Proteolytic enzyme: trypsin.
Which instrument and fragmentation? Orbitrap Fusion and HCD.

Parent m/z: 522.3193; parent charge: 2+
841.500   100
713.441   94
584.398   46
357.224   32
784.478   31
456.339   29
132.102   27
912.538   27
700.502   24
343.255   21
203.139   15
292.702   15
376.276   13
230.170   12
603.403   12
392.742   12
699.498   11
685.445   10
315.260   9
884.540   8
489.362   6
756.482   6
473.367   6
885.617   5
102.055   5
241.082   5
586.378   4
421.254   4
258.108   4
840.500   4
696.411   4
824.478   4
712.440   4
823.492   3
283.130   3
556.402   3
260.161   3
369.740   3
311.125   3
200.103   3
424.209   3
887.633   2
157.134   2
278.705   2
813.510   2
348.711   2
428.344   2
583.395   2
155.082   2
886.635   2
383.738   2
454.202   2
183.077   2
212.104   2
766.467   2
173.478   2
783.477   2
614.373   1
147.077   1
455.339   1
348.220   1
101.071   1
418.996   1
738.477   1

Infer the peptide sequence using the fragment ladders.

Precursor neutral mass is 1042.624 Da (m/z 522.3193, charge state 2+).

y ladder, starting at 19.018 for water plus a proton, read from the C-terminus:
y1 132.102: +113.084 = L/I
y2 203.139: +71.037 = A
y3 260.161: +57.022 = G
The gap from the last y ion to the whole peptide (MH+) is 783.47, which corresponds to residues not identified by this step

b series, read from the N-terminus, starting from a proton (1.007):
b1 343.255: +342.248 = L/I with the terminal +229.16
b2 456.339: +113.084 = L/I
b3 584.398: +128.059 = Q
b4 713.441: +129.043 = E
b5 784.478: +71.037 = A
b6 841.500: +57.022 = G
b7 912.538: +71.038 = A
What is left from the last b ion to MH+ less water: 113.08 = L/I

matched_peptide = (tmt)-LLQEAGAL; calculated_mass = 1042.623 Da. The ladders do not distinguish L from I.

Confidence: 99%
Assigned peaks:
immonium Q	101.071
immonium E	102.055
y1	132.102
internal AGA	200.103
y2	203.139
cleaved tag	230.170
internal QE	258.108
y3	260.161
a1	315.260
b1	343.255
a2	428.344
b2	456.339
a3	556.402
b3	584.398
a4	685.445
b4-NH3	696.411
b4	713.441
a5	756.482
b5-H2O	766.467
b5	784.478
a6	813.510
b6-H2O	823.492
b6-NH3	824.478
b6	841.500
a7	884.540
b7	912.538